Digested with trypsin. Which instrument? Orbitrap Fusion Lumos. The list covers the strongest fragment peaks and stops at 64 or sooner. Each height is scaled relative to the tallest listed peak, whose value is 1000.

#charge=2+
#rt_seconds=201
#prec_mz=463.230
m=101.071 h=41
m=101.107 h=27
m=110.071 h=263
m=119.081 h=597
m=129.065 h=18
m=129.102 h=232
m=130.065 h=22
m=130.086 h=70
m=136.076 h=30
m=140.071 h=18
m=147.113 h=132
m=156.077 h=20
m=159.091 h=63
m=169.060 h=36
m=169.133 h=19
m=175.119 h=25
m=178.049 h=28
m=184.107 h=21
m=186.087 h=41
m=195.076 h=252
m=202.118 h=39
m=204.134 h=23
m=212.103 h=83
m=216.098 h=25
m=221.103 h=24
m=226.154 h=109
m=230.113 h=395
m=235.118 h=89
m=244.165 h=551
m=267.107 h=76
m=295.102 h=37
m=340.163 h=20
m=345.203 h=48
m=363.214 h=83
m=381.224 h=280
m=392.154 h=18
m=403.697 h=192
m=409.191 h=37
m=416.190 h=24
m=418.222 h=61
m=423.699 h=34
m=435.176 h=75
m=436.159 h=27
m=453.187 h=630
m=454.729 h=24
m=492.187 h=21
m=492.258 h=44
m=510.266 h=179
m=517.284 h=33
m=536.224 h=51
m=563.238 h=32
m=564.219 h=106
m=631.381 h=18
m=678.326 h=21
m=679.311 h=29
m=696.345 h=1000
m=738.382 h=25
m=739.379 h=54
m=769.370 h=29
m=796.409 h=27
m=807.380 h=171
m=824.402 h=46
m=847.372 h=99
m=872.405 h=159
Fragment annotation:
* 147.113 = y1
* 244.165 = y2
* 381.224 = y3
* 510.266 = y4
* 696.345 = y5
* 824.402 = y6
* 230.113 = b2
* 416.190 = b3
* 129.102 = y1-H2O
* 130.086 = y1-NH3
* 226.154 = y2-H2O
* 363.214 = y3-H2O
* 492.258 = y4-H2O
* 340.163 = y5-NH3^2
* 807.380 = y6-NH3
* 403.697 = y6-H2O^2
* 212.103 = b2-H2O
* 202.118 = a2
* 235.118 = int HP
* 267.107 = int EH
* 435.176 = int WEH-H2O
* 453.187 = int WEH
* 101.071 = immonium Q
* 101.107 = immonium K
* 110.071 = immonium H
* 159.091 = immonium W
Peptide: TQWEHPK
Match confidence: secure
Monoisotopic mass: 924.4454 Da | Matched intensity: 69% | Cleavages seen: 6 of 6 | Residues whose order the peaks leave open: none